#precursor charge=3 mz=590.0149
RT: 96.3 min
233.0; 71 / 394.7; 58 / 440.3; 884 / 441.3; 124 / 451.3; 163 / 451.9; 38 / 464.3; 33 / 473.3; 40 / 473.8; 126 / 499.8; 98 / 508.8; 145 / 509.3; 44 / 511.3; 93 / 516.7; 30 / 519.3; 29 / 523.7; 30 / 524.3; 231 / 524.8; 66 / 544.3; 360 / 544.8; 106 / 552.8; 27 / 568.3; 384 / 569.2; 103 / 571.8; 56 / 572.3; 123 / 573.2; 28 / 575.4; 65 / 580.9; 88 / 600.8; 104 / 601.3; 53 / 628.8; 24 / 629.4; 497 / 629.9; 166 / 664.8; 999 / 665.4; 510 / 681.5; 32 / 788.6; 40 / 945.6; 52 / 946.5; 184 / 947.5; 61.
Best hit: (tmtpro)-ELVAALDALGAPPAR, 90%
Precursor error: +0.8 ppm | Matched intensity: 63% | Organism: Streptomyces formicae | Observed mass: 1767.023 Da | Residues the ladder does not order: E1-L6, P12-R15
Annotated peaks:
- 440.3: y4
- 441.3: y4 M+1
- 451.3: b6^2
- 499.8: b7-H2O^2
- 508.8: b7^2
- 511.3: y5
- 519.3: a2
- 544.3: b8^2
- 552.8: y12-H2O^2
- 568.3: y6
- 569.2: y6 M+1
- 600.8: b9^2
- 629.4: b10^2
- 664.8: b11^2
- 681.5: y7

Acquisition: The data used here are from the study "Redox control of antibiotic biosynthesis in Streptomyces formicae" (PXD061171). The sample was obtained from Streptomyces formicae. Sample details: material: whole-cell biomass; medium: SFM agar; time: 5 days growth. Peptides were produced with trypsin as the protease. The measurements used Orbitrap Eclipse as the mass spectrometer and CID for fragmentation. Fragments were measured at unit resolution, so match them within 0.5 m/z.